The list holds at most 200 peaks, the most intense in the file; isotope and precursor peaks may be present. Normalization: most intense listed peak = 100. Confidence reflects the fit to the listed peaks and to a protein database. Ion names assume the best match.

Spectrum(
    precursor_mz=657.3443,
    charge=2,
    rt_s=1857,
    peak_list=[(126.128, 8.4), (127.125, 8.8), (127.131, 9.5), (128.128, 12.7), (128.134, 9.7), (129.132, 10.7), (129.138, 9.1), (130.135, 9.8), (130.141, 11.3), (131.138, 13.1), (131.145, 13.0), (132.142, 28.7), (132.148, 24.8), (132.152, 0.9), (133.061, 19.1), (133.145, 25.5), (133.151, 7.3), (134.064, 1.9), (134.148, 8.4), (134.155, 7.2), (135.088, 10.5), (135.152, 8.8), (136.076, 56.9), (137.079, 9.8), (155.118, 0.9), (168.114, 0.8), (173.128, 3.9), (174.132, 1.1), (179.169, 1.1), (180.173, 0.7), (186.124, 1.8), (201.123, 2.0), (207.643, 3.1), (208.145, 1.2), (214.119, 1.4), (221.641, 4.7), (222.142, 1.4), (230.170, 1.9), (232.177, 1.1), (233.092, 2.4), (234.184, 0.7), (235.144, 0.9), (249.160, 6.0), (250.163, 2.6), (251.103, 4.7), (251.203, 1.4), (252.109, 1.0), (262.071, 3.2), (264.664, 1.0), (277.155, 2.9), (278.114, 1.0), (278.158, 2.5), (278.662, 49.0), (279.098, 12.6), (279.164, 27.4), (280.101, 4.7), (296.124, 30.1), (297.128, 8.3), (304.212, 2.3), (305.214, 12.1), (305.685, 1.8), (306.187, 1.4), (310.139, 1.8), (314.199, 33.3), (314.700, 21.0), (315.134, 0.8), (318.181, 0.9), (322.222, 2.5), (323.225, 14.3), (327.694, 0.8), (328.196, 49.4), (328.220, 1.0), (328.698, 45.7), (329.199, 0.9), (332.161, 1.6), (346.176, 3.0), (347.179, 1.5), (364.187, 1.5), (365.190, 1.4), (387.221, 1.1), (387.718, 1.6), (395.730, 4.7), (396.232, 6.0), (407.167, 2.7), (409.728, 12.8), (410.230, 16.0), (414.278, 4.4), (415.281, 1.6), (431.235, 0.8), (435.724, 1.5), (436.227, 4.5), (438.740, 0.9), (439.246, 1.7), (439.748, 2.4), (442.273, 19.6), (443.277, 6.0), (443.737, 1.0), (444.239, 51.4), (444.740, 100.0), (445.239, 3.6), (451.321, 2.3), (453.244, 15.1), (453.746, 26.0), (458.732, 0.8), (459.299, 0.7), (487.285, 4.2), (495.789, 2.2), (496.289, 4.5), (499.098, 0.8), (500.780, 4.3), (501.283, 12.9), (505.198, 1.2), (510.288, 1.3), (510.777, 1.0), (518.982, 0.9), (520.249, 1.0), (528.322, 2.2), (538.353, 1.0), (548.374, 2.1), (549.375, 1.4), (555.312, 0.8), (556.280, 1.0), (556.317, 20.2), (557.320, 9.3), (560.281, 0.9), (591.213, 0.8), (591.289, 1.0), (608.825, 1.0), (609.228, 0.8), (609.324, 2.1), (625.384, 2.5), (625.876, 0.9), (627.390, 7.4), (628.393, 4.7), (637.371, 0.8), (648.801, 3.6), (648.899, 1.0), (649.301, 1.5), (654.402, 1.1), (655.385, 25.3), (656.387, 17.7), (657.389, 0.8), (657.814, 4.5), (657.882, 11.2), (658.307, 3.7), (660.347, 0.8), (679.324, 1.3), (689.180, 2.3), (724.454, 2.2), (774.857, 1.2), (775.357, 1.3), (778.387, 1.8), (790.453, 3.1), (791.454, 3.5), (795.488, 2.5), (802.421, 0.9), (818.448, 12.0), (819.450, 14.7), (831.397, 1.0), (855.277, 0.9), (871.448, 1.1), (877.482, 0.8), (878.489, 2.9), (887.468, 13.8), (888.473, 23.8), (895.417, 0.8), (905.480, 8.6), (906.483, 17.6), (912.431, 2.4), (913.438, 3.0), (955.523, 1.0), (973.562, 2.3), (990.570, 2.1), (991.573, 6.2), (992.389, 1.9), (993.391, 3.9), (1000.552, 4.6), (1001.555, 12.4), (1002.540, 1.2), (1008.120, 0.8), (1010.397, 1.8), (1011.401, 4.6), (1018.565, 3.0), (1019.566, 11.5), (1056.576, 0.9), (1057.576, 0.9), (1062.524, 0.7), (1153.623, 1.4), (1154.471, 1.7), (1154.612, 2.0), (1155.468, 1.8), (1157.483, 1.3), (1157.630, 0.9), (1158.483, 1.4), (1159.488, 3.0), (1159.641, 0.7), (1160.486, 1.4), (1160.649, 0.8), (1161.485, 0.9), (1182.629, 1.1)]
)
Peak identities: tag reporter (126.128), tag reporter (127.125), tag reporter (127.131), tag reporter (128.128), tag reporter (128.134), tag reporter (129.132), tag reporter (129.138), tag reporter (130.135), tag reporter (130.141), tag reporter (131.138), tag reporter (131.145), tag reporter (132.142), tag reporter (132.148), tag reporter (132.152), tag reporter (133.145), tag reporter (133.151), tag reporter (134.148), tag reporter (134.155), tag reporter (135.152), imm(Y) (136.076), imm(Y) iso1 (137.079), y2-H2O (278.114), y2-NH3 (279.098), y2-NH3 iso1 (280.101), y2 (296.124), y2 iso1 (297.128), intact tag (305.214), internal YSI-H2O (346.176), internal YSI-H2O iso1 (347.179), internal YSI (364.187), b4++ (409.728), a1 (414.278), a1 iso1 (415.281), b1 (442.273), b1 iso1 (443.277), b5-H2O++ (444.239), b5++ (453.244), b6-H2O++ (500.780), a2 (528.322), b2 (556.317), b2 iso1 (557.320), a3 (627.390), a3 iso1 (628.393), b3-H2O (637.371), b3 (655.385), b3 iso1 (656.387), b3 iso2 (657.389), a4 (790.453), b4 (818.448), a5 (877.482), b5-H2O (887.468), b5 (905.480), a6 (990.570), b6-H2O (1000.552), b6 (1018.565)
Putative peptide: [+304.2071]-HNVYSIYN, 95%
Formula: C54[13C]7H89N13[15N]2O17; Calculated mass: 1312.6736 Da; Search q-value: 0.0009; Species: Mus musculus; Measured neutral mass: 1312.674 Da; Specificity: one end was not made by the enzyme; Residues whose order the peaks leave open: Y7-N8

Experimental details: Material from Mus musculus was analysed. enzyme=trypsin. Peptides were fragmented with HCD.